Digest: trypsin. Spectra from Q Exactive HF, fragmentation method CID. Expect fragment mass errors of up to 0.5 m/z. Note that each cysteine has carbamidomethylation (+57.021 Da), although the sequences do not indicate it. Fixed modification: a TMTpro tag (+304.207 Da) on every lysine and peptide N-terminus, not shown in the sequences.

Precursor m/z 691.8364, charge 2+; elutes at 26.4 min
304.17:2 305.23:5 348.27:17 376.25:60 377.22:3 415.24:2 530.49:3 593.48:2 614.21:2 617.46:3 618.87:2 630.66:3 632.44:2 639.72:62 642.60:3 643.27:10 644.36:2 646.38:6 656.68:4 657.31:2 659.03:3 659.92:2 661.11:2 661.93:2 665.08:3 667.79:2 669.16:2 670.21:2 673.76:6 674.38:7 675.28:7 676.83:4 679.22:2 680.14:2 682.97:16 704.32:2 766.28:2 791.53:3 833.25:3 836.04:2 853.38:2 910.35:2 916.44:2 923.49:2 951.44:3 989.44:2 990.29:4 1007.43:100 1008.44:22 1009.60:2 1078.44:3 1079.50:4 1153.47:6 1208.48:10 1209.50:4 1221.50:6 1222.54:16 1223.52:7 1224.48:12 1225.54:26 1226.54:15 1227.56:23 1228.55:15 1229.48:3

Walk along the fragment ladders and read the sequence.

The neutral mass calculated from the precursor m/z 691.8364 and charge 2+ is 1381.658 Da.

y ions: C-terminus first, starting mass water plus a proton (19.018):
y2 304.17: +285.15 = a gap that may be E + R, or V + W (this step gives no order)
y 853.38: +549.21 = residues left unassigned
y 910.35: +56.97 = G
y 1007.43: +97.08 = P
From the last y ion up to MH+: 375.24 = A with the terminal +304.21

b ions, from the N-terminus, starting at a proton (1.007):
b1 376.25: +375.24 = A with the terminal +304.21
b3 530.49: +154.24 = a gap that may be G + P (this step gives no order)
b4 617.46: +86.97 = S
b5 704.32: +86.86 = S
b6 791.53: +87.21 = S
b7 951.44: +159.91 = C(+57.02)
b 1079.50: +128.06 = a gap that may be Q, or A + G (this step gives no order)
b 1208.48: +128.98 = E
Between the last b ion and the whole peptide (MH+ - H2O): 156.17 = R

These singly charged ions give only part of the sequence: APGSSSC[128.06 Da]ER.

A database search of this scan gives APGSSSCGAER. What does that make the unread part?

GA weighs 128.059, for the gap of 128.06.
The peptide's calculated mass is 1381.658 Da.

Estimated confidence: almost certain
Explained peaks: 304.17 is y2, 348.27 is a1, 376.25 is b1, 377.22 is b1 isotope, 530.49 is b3, 617.46 is b4, 682.97 is precursor-H2O++, 704.32 is b5, 791.53 is b6, 853.38 is y8, 910.35 is y9, 951.44 is b7, 989.44 is y10-H2O, 1007.43 is y10, 1079.50 is b9, 1208.48 is b10, 1209.50 is b10 isotope